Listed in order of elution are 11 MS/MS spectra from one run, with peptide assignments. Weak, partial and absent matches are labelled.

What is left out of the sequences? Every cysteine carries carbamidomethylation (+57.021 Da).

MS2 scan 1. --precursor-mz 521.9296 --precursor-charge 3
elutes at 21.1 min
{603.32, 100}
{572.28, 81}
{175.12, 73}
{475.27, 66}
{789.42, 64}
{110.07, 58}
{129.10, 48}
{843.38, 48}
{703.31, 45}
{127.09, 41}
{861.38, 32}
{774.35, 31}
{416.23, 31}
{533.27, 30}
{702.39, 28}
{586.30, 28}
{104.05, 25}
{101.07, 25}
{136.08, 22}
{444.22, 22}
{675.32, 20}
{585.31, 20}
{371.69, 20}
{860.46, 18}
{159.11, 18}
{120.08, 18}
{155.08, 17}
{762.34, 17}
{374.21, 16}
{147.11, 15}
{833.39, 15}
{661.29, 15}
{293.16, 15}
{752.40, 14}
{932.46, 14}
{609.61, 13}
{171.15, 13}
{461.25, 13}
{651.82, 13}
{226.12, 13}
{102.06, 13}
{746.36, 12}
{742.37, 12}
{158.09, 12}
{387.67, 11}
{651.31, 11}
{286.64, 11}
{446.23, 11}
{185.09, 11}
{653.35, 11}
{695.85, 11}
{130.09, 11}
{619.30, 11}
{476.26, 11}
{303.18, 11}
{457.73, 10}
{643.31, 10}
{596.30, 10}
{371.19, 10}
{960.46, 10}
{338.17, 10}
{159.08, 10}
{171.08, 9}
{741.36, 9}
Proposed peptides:
* SRAEQMASVQTAQR isolated at M+1 | 0.99
Explained intensity: 62%
Bond coverage: 11 of 13
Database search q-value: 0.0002
Assignments: 101.07 Q immonium; 102.06 E immonium; 104.05 M immonium; 158.09 b3++; 159.08 int(AS); 175.12 y1+; 286.64 b5++; 293.16 y5-H2O++; 303.18 y2+; 374.21 y3+; 416.23 a4+; 444.22 b4+; 475.27 y4+; 572.28 b5+; 585.31 y5-H2O+; 586.30 y5-NH3+; 603.32 y5+; 651.31 y12-H2O++; 651.82 y12-NH3++; 675.32 a6+; 702.39 y6+; 703.31 b6+; 746.36 a7+; 774.35 b7+; 789.42 y7+; 833.39 a8+; 843.38 b8-H2O+; 860.46 y8+; 861.38 b8+; 932.46 a9+; 960.46 b9+

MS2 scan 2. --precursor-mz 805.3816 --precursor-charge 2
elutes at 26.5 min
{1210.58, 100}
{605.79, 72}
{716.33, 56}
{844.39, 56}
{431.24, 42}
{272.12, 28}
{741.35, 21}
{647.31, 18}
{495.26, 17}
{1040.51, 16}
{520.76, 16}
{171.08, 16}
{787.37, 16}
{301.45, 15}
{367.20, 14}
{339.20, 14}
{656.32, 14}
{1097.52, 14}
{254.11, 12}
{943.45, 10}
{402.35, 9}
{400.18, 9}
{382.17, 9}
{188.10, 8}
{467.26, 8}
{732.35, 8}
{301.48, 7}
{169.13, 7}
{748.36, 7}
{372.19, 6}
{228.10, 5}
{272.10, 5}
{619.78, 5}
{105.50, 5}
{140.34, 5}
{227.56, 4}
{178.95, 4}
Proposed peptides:
* GAP(ox)GTP(ox)GPVGAP(ox)GDAGQR | 0.70
* none of these | 0.30
Assignments: 171.08 int(P(ox)G); 254.11 int(P(ox)GT-H2O); 272.12 int(P(ox)GT); 367.20 int(P(ox)GPV); 372.19 a5+; 382.17 b5-H2O+; 400.18 b5+; 431.24 y4+; 495.26 int(P(ox)GPVGA); 520.76 y11++; 605.79 y13++; 647.31 y14-H2O++; 656.32 y14++; 716.33 y7+; 732.35 y16-H2O++; 741.35 y16++; 748.36 b9-H2O+; 787.37 y8+; 844.39 y9+; 943.45 y10+; 1040.51 y11+; 1097.52 y12+; 1210.58 y13+

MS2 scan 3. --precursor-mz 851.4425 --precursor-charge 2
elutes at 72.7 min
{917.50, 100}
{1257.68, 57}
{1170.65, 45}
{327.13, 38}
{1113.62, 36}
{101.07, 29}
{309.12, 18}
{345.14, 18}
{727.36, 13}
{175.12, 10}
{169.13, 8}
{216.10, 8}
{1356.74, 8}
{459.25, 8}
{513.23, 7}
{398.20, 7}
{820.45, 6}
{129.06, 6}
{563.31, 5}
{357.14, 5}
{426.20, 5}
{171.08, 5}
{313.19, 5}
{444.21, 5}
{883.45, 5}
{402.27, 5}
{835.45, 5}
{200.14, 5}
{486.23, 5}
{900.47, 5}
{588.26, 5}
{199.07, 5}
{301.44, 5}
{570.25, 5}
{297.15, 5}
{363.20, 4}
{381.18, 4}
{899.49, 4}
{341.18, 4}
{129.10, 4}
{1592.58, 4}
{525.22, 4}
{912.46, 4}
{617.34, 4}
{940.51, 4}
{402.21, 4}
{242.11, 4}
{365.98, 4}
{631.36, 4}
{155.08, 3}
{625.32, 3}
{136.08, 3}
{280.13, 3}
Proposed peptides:
* ESQVSGPVPGTVTVTSR isolated at M+1 | 0.99
Explained intensity: 73%
Bond coverage: 9 of 16
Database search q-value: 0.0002
Assignments: 101.07 Q immonium; 155.08 int(GP); 175.12 y1+; 199.07 b2-H2O+; 216.10 int(SQ); 242.11 int(SGP); 327.13 b3-H2O+; 345.14 b3+; 363.20 y3+; 426.20 b4-H2O+; 444.21 b4+; 459.25 y9++; 513.23 b5-H2O+; 563.31 y5+; 570.25 b6-H2O+; 588.26 b6+; 820.45 y8+; 899.49 y9-H2O+; 900.47 y9-NH3+; 917.50 y9+; 1113.62 y11+; 1170.65 y12+; 1257.68 y13+; 1356.74 y14+

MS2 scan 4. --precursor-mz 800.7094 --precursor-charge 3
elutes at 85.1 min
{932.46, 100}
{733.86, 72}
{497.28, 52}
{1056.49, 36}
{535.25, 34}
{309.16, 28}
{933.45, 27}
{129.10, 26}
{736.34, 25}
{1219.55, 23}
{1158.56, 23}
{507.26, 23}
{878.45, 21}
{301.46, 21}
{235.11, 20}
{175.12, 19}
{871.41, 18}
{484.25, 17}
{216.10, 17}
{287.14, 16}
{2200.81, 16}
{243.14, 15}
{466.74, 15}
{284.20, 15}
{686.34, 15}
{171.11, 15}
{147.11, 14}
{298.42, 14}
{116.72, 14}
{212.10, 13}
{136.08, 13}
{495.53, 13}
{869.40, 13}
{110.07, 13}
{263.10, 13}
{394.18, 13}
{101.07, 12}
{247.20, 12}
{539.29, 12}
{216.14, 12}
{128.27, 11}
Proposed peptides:
* SQASSCALQPPNPEPVGICSGSR isolated at M+1 | 0.90
Explained intensity: 40%
Bond coverage: 7 of 22
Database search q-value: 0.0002
Assignments: 101.07 Q immonium; 175.12 y1+; 216.10 b2+; 287.14 b3+; 309.16 int(PPN); 466.74 y9++; 535.25 int(PPNPE); 733.86 y14++; 736.34 y7+; 932.46 y9+; 1158.56 y11+

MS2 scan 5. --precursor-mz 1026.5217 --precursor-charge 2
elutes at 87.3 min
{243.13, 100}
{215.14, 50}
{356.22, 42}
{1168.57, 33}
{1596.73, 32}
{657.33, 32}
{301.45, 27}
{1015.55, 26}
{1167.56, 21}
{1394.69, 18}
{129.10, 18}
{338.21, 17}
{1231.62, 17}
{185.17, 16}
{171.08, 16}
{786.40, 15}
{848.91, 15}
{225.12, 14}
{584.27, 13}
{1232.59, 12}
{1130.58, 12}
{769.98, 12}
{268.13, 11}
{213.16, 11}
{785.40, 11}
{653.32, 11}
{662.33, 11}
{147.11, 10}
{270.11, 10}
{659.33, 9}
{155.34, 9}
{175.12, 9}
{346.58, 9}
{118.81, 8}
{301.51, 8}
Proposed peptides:
* EIIVSDYTDQNLREVEK isolated at M+1 | 0.99
Explained intensity: 56%
Bond coverage: 8 of 16
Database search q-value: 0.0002
Assignments: 129.10 y1-H2O+; 147.11 y1+; 185.17 int(IV-CO); 213.16 int(IV); 215.14 a2+; 225.12 b2-H2O+; 243.13 b2+; 338.21 b3-H2O+; 356.22 b3+; 1015.55 y8+; 1130.58 y9+; 1231.62 y10+; 1394.69 y11+; 1596.73 y13+

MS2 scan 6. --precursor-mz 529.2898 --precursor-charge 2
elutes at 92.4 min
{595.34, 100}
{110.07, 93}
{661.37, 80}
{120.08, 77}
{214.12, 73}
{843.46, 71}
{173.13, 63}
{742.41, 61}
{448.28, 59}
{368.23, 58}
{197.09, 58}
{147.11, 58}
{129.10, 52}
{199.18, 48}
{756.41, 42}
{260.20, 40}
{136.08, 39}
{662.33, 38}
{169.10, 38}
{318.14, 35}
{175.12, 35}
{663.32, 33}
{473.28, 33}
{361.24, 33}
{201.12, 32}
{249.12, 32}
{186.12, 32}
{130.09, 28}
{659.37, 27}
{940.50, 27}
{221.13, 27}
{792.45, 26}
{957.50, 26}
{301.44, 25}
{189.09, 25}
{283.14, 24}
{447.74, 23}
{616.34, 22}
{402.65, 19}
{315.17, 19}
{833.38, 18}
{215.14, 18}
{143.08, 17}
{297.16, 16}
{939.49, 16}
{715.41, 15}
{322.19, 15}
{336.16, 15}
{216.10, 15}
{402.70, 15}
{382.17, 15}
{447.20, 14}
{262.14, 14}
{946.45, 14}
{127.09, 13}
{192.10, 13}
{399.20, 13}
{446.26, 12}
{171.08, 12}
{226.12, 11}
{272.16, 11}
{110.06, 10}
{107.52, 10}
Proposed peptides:
* VNTFFSTLK isolated at M+1 | 0.99
Explained intensity: 43%
Bond coverage: 8 of 8
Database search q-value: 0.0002
Assignments: 120.08 F immonium; 129.10 y1-H2O+; 130.09 y1-NH3+; 147.11 y1+; 186.12 a2+; 197.09 b2-NH3+; 214.12 b2+; 260.20 y2+; 297.16 b3-H2O+; 315.17 b3+; 318.14 int(FST-H2O); 336.16 int(FST); 361.24 y3+; 382.17 int(FFS); 448.28 y4+; 595.34 y5+; 742.41 y6+; 843.46 y7+; 939.49 y8-H2O+; 957.50 y8+

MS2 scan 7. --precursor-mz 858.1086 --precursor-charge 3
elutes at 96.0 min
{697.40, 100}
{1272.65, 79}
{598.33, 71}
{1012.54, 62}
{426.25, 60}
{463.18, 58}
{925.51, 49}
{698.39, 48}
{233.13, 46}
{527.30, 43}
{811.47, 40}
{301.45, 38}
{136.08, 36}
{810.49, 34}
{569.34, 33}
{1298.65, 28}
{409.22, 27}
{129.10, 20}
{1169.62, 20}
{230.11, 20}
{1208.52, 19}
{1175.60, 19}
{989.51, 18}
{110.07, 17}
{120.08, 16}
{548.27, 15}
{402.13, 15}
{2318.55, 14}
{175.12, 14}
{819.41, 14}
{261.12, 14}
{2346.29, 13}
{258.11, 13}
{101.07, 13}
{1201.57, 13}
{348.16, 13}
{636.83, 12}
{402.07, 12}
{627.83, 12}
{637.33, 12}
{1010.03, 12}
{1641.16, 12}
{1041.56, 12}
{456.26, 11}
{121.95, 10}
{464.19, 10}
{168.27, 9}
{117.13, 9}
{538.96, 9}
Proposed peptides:
* KQQAIELTQEEPYSDIVATPGPR isolated at M+2 | 0.99
Explained intensity: 75%
Bond coverage: 15 of 22
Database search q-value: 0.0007
Taxon: Sus scrofa
Assignments: 101.07 Q immonium; 120.08 b2-H2O++; 136.08 Y immonium; 175.12 y1+; 230.11 int(TQ); 233.13 int(PY-CO); 258.11 int(QE); 261.12 int(PY); 409.22 y4-NH3+; 426.25 y4+; 456.26 b4+; 463.18 int(PYSD); 527.30 y5+; 569.34 b5+; 598.33 y6+; 627.83 y12-H2O++; 636.83 y12++; 697.40 y7+; 698.39 b6+; 810.49 y8+; 811.47 b7+; 925.51 y9+; 1012.54 y10+; 1169.62 b10+; 1175.60 y11+; 1272.65 y12+; 1298.65 b11+

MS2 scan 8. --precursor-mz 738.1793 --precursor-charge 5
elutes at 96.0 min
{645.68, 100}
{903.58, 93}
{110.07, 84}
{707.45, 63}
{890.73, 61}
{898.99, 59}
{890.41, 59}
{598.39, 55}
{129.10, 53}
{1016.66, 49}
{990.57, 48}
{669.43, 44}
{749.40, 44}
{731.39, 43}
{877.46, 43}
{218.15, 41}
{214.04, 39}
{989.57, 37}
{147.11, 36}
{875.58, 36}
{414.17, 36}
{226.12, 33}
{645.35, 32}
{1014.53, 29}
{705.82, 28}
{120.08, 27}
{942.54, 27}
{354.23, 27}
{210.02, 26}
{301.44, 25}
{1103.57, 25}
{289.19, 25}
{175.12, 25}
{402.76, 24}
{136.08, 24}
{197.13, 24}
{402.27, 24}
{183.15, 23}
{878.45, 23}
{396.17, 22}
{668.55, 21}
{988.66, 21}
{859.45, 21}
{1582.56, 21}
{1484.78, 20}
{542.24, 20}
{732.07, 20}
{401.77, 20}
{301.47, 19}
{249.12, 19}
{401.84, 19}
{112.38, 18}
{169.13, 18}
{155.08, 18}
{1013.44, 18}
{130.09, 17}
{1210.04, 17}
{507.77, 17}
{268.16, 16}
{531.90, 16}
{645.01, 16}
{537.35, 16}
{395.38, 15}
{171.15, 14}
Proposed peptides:
* RPGIIVAPVLPGAYQQSHSQGYGYMHQTSLSSVR isolated at M+2 | 0.80
* none of these | 0.20
Assignments: 110.07 H immonium; 136.08 Y immonium; 175.12 y1+; 226.12 int(PGA); 268.16 int(PGI); 354.23 b7++; 402.76 b8++; 507.77 y9++; 537.35 b5+; 707.45 b7+; 749.40 y7+; 859.45 y8-H2O+; 875.58 a9+; 877.46 y8+; 890.41 y24+++; 903.58 b9+; 988.66 a10+; 1014.53 y9+; 1016.66 b10+

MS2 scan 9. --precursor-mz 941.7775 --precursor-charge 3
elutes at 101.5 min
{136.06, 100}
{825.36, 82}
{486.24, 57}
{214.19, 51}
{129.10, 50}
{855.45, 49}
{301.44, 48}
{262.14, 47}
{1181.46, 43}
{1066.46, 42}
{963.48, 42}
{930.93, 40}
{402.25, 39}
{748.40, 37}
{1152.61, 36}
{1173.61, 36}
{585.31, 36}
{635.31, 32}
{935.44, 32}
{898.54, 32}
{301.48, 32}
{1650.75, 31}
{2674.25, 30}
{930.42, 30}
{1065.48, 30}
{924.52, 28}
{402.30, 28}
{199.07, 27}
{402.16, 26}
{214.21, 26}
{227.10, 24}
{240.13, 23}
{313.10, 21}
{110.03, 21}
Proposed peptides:
* KLDDYLNTPLPEEIDTSTREDDDK isolated at M+1 | 0.90
Explained intensity: 40%
Bond coverage: 6 of 23
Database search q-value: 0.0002
Assignments: 129.10 y1-H2O+; 214.19 a2+; 262.14 y2+; 635.31 b5+; 748.40 b6+; 825.36 y14++; 930.42 y16++; 930.93 y16++ isotope; 935.44 precursor-H2O+++; 963.48 b8+; 1066.46 y9+; 1173.61 b10+

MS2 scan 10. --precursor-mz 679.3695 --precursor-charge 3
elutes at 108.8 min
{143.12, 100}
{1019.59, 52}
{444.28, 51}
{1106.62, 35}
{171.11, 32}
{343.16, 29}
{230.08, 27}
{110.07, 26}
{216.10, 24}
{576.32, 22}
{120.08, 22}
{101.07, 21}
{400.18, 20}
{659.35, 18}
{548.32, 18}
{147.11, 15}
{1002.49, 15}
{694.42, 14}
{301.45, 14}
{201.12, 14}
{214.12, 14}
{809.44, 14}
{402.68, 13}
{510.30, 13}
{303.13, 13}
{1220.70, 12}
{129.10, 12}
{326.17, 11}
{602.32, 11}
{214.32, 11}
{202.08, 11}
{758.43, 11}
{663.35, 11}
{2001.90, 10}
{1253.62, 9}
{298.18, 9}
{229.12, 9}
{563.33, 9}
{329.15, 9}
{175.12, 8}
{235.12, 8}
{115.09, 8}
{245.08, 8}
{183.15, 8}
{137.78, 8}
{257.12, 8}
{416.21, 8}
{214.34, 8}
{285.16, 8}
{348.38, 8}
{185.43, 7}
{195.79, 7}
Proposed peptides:
* AVNDLSSQLSPLDLHPSLK isolated at M+2 | 0.99
Explained intensity: 71%
Bond coverage: 9 of 18
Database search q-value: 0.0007
Assignments: 101.07 Q immonium; 110.07 H immonium; 129.10 y1-H2O+; 143.12 a2+; 147.11 y1+; 171.11 b2+; 201.12 int(LS); 202.08 int(ND-CO); 214.12 int(VN); 216.10 int(SQ); 229.12 int(DL); 230.08 int(ND); 235.12 int(HP); 285.16 b3+; 298.18 int(LSP); 303.13 int(SSQ); 326.17 int(PLD); 329.15 int(VND); 343.16 int(NDL); 400.18 b4+; 416.21 int(LSSQ); 444.28 y4+; 510.30 y9++; 563.33 y5-H2O+; 576.32 int(PLDLH); 694.42 y6+; 809.44 y7+; 1019.59 y9+; 1106.62 y10+

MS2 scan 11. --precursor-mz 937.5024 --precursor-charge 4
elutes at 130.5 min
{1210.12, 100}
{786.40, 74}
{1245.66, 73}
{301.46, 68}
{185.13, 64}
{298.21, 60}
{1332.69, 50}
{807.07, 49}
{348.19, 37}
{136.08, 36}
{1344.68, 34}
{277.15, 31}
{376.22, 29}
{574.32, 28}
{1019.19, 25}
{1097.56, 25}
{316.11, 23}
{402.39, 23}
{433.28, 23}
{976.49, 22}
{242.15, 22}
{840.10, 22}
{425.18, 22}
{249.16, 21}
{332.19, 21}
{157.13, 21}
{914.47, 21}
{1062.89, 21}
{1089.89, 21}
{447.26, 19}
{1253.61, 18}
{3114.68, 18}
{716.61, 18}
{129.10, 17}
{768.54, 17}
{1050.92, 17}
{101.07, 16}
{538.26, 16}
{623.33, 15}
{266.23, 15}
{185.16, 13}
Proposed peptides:
* LALYVLQQQGLVPEHVESRPLYSPLQPDIEQGK isolated at M+2 | 0.65
* LALYVLQ(deam)QQGLVPEHVESRPLYSPLQPDIEQGK isolated at M+1 | 0.10
* LALYVLQQ(deam)QGLVPEHVESRPLYSPLQPDIEQGK isolated at M+1 | 0.05
* LALYVLQQQ(deam)GLVPEHVESRPLYSPLQPDIEQGK isolated at M+1 | 0.05
Either deamidation, or the instrument picked a heavier isotope.
Assignments, assuming the first: 101.07 Q immonium; 129.10 y1-H2O+; 136.08 Y immonium; 157.13 a2+; 185.13 b2+; 242.15 int(LQ); 249.16 int(LY-CO); 277.15 int(LY); 298.21 b3+; 332.19 y3+; 348.19 int(ALY); 376.22 int(LYV); 447.26 int(ALYV); 574.32 y5+; 786.40 y7+; 807.07 y21+++; 840.10 y22+++; 914.47 y8+; 1210.12 y21++; 1344.68 y24++

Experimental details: This sample is of Sus scrofa domesticus origin. The protein sample was treated with trypsin for digestion. Peptides were fragmented with HCD and the spectra were recorded on Q Exactive HF.